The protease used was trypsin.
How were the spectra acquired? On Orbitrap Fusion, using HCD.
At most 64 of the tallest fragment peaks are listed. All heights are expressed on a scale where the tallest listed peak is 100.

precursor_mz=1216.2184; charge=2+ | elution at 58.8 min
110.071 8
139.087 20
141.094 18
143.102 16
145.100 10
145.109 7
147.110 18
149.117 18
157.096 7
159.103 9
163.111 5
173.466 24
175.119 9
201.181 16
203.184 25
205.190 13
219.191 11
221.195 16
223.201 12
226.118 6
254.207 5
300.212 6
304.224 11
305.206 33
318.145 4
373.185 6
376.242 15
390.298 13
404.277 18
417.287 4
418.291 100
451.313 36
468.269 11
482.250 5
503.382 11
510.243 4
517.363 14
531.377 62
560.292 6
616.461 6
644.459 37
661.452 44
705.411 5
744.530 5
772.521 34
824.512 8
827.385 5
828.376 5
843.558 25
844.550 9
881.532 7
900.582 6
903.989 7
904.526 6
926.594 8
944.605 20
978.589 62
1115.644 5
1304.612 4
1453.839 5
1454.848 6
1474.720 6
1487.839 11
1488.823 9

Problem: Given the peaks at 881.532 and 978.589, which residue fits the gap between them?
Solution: Observed difference: 97.057. Matching residue: proline (P). Residue mass: 97.053.

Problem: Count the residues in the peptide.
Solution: The peptide has 16 residues.

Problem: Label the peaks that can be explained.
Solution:
451.313 y1
661.452 y3
824.512 y4
881.532 y5
978.589 y6
1115.644 y7
1487.839 y10
418.291 b1
531.377 b2
644.459 b3
772.521 b4
843.558 b5
944.605 b6
1453.839 b10
926.594 b6-18
390.298 a1
503.382 a2
616.461 a3
226.118 internal PQ
318.145 internal PGY
373.185 internal PQF
510.243 internal PQFH
110.071 imm. H
1454.848 b10 isotope

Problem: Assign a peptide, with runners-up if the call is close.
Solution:
* (itraq8)-LLLQATPQFHPGYPLK(itraq8) (secure, 99%)

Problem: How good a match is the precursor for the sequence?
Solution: Since the calculated m/z is 1216.2197, the error works out to -1.1 ppm.